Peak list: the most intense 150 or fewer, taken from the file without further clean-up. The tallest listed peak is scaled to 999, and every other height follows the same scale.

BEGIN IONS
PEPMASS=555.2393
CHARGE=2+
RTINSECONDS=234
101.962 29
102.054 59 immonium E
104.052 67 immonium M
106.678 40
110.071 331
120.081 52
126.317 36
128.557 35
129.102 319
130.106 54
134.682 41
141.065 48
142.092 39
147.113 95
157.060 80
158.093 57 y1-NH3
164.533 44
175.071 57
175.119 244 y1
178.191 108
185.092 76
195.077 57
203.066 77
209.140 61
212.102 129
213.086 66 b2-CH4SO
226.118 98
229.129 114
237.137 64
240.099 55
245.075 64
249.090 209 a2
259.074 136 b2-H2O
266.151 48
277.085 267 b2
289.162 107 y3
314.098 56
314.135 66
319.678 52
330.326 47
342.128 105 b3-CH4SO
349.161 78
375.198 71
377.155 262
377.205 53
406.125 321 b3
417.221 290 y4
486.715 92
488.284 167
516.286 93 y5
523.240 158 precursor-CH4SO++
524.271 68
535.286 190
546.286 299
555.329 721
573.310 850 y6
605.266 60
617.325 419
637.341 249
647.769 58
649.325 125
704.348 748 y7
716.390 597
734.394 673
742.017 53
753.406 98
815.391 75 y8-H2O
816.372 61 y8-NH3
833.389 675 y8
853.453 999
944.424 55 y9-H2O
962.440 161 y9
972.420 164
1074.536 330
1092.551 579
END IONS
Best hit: M[+15.9949]EEMGVQGGR [99%]
Mods: oxidation on M1; Precursor mass error: -0.1 ppm; Explained intensity: 35%; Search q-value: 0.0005; Precursor neutral mass: 1108.464 Da

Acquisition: The digestion used trypsin. Run on Orbitrap Fusion Lumos.